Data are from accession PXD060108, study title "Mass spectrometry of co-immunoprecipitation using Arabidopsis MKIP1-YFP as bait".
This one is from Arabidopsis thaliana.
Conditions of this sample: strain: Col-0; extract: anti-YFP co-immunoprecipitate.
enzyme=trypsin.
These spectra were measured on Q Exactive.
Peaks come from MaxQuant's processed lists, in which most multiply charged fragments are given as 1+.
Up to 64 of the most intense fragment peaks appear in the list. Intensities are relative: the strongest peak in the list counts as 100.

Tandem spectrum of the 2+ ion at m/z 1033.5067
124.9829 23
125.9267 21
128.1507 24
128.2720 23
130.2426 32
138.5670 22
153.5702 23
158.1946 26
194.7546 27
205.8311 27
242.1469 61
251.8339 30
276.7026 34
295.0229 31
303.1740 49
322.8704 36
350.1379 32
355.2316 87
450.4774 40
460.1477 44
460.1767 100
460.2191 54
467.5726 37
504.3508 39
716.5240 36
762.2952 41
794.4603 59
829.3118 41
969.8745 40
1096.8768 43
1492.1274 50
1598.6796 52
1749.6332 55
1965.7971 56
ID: QLLLSQETQTEFETDQR [0.90]
Formula: C87H140N24O34 | Error: +1.2 ppm | Bonds covered: 4 of 16 | Neutral mass: 2064.999 Da
Identified fragments:
124.9829 23 n/a
125.9267 21 n/a
128.1507 24 n/a
128.2720 23 n/a
130.2426 32 n/a
138.5670 22 n/a
153.5702 23 n/a
158.1946 26 n/a
194.7546 27 n/a
205.8311 27 n/a
242.1469 61 b2
251.8339 30 n/a
276.7026 34 n/a
295.0229 31 n/a
303.1740 49 y2
322.8704 36 n/a
350.1379 32 n/a
355.2316 87 b3
450.4774 40 n/a
460.1477 44 n/a
460.1767 100 n/a
460.2191 54 n/a
467.5726 37 n/a
504.3508 39 n/a
716.5240 36 n/a
762.2952 41 n/a
794.4603 59 n/a
829.3118 41 n/a
969.8745 40 n/a
1096.8768 43 n/a
1492.1274 50 n/a
1598.6796 52 y13
1749.6332 55 n/a
1965.7971 56 n/a